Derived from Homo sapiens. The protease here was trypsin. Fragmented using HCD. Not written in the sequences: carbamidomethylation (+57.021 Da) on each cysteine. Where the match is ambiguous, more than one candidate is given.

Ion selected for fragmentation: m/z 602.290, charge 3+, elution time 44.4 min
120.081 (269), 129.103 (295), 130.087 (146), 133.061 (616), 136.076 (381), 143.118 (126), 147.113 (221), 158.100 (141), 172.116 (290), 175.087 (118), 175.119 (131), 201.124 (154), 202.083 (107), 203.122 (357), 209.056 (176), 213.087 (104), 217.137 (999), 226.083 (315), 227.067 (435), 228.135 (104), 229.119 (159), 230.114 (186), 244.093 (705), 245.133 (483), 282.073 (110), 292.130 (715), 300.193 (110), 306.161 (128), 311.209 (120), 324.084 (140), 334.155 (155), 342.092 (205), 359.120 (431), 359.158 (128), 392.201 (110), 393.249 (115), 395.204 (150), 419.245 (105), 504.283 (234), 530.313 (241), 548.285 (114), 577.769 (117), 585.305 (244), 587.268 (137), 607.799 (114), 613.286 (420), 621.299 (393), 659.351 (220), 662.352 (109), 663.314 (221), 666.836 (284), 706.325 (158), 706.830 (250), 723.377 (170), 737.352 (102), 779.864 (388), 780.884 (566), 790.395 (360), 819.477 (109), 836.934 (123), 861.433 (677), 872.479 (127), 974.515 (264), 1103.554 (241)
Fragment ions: y_1 (147.113), y_3 (393.249), y_4 (530.313), y_5 (659.351), y_6 (790.395), y_7 (861.433), y_8 (974.515), y_9 (1103.554), y_11++ (666.836), y_12++ (723.377), y_13++ (780.884), b_2 (244.093), b_3 (359.120), y_1-H2O (129.103), y_1-NH3 (130.087), y_10-NH3++ (607.799), b_2-H2O (226.083), b_2-NH3 (227.067), b_3-NH3 (342.092), TQE internal (359.158), immonium F (120.081)
Peptide matches:
  DQDLTQEIAMEHFVK at M+1 (confidence 90%)
Modified residues: none; Molecular formula: C78H122N20O27S; Calculated mass: 1802.8509 Da; Matched intensity: 40%; From protein: A-kinase anchor protein 8-like (AKAP8L, Q9ULX6); Protein's organism: Homo sapiens; Neutral mass: 1803.848 Da (M+1 peak); Residues the ladder does not order: D1-Q2, T5-Q6, F13-V14